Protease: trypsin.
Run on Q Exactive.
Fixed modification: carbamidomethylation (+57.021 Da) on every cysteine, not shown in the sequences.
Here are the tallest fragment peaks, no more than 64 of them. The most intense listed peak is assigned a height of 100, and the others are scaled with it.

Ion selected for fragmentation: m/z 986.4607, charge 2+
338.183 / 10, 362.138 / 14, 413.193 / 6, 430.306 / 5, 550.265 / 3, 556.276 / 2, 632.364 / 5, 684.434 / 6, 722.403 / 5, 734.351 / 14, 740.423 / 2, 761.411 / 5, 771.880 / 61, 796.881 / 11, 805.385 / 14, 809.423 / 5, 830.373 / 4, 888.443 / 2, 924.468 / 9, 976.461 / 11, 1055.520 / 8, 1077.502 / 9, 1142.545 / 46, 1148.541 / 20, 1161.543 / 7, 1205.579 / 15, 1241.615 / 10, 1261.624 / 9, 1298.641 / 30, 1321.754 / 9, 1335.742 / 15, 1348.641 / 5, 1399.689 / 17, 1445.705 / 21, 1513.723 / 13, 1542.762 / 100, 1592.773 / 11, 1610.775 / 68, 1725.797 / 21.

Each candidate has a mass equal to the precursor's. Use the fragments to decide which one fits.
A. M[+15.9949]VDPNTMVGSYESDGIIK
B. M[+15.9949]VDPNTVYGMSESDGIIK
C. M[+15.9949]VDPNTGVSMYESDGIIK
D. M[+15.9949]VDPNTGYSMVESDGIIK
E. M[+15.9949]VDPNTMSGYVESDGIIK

The answer is C.

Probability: 99%
Matched peaks: {"y4+": 430.306, "y6+": 632.364, "y7+": 761.411, "y8+": 924.468, "y9+": 1055.520, "y10+": 1142.545, "y11+": 1241.615, "y12+": 1298.641, "y13+": 1399.689, "y14+": 1513.723, "y15+": 1610.775, "y16+": 1725.797, "b3+": 362.138, "b8+": 830.373, "y15-H2O+": 1592.773, "y15-H2O++": 796.881, "int PNTGVS": 556.276}